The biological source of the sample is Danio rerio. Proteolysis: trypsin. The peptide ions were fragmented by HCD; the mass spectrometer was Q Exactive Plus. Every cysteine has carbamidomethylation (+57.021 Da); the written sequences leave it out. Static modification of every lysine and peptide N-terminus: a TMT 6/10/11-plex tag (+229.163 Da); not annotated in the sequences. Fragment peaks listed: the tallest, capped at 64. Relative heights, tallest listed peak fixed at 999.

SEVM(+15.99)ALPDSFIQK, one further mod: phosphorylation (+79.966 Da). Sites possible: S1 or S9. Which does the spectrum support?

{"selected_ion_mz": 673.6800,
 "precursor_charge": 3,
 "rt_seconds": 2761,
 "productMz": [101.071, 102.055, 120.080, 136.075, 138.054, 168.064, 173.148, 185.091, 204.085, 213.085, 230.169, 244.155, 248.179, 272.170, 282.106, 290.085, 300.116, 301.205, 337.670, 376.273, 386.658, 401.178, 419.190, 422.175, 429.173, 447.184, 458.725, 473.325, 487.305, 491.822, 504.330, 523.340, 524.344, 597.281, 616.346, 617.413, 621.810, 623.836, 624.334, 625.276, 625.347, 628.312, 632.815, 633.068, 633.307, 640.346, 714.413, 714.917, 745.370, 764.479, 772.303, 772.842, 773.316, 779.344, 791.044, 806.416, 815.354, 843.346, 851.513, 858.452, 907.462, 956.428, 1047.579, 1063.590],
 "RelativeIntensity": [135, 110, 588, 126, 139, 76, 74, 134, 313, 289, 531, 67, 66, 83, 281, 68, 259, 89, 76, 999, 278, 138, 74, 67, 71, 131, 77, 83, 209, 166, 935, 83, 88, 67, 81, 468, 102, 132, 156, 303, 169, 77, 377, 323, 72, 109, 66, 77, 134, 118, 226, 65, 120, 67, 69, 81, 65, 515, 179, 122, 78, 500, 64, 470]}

Ion evidence (b5 at 843.346, b6 at 956.428 and y7 at 1063.590) fits S1, not S9. The site of modification is S1; the peptide is S(+79.97)EVM(+15.99)ALPDSFIQK.

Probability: 99%
Matched peaks: 101.071 -> Q immonium | 102.055 -> E immonium | 120.080 -> F immonium | 185.091 -> int(PD-CO) | 213.085 -> int(PD) | 230.169 -> intact tag | 244.155 -> y2-NH3++ | 282.106 -> int(PDS-H2O) | 300.116 -> int(PDS) | 376.273 -> y1 | 447.184 -> int(EVM(+15.99)A) | 487.305 -> y2-NH3 | 504.330 -> y2 | 597.281 -> a3 | 617.413 -> y3 | 625.276 -> b3 | 745.370 -> b5-H3PO4 | 764.479 -> y4 | 772.303 -> b4 | 779.344 -> b5-CH4SO | 815.354 -> a5 | 843.346 -> b5 | 851.513 -> y5 | 858.452 -> b6-H3PO4 | 956.428 -> b6 | 1063.590 -> y7